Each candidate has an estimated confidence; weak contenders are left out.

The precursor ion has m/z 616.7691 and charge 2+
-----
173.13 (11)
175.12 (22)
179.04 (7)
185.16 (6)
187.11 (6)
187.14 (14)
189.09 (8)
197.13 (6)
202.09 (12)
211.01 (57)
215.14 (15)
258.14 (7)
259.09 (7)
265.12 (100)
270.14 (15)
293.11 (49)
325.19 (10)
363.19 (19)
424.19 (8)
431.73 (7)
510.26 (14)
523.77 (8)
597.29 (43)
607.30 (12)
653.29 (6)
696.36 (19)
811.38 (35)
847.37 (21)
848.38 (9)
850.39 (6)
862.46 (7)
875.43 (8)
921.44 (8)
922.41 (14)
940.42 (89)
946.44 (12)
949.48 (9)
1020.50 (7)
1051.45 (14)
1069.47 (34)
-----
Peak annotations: 363.19 is y3, 510.26 is y4, 597.29 is y5, 696.36 is y6, 811.38 is y7, 940.42 is y8, 1069.47 is y9, 293.11 is b2, 258.14 is y2-H2O, 922.41 is y8-H2O, 1051.45 is y9-H2O, 265.12 is a2, 187.11 is int VS, 259.09 is int EE
Match: YEEDVSFSEK
Chance of being right: 0.99
Mods: none
Chemical formula: C54H77N11O22
Calculated monoisotopic mass: 1231.5245 Da
Mass error: -0.7 ppm
Bond coverage: 7 of 9
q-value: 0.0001
Measured neutral mass: 1231.524 Da

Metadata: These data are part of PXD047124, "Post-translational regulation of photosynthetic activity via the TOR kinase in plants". Sample: Nicotiana benthamiana. Proteolytic enzyme: trypsin. These are HCD spectra acquired on Q Exactive.